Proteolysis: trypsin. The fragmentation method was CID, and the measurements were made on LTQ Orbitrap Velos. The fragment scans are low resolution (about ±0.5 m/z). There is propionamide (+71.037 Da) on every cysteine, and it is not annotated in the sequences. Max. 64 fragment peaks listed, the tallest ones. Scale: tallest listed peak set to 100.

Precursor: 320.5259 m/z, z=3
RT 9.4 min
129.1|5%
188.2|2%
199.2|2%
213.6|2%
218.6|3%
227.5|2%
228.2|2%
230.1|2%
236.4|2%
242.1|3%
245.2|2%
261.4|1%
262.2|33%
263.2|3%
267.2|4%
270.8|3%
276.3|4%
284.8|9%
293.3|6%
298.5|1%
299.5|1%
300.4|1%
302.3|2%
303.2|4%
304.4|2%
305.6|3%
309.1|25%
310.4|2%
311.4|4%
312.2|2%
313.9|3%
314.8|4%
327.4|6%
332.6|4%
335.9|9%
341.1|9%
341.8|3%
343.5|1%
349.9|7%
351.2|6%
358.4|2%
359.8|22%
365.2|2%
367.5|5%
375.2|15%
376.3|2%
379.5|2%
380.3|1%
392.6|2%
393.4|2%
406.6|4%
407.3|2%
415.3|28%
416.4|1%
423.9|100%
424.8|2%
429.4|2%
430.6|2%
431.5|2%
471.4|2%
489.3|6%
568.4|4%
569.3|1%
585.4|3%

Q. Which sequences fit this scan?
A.
1. IKTQNLSR - 99%

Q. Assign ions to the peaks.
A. 242.1 = b(2), 262.2 = y(2), 309.1 = y(5)++, 341.1 = b(6)-H2O++ or b(6)-NH3++, 359.8 = y(6)++, 375.2 = y(3), 376.3 = y(3) isotope, 423.9 = y(7)++, 489.3 = y(4), 585.4 = b(5)

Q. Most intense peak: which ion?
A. The ion y(7)++ gives the peak at m/z 423.9; it corresponds to the last 7 residues (KTQNLSR), charge 2+.

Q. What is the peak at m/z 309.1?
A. The ion y(5)++ accounts for m/z 309.1: the last 5 residues (QNLSR), charge 2+.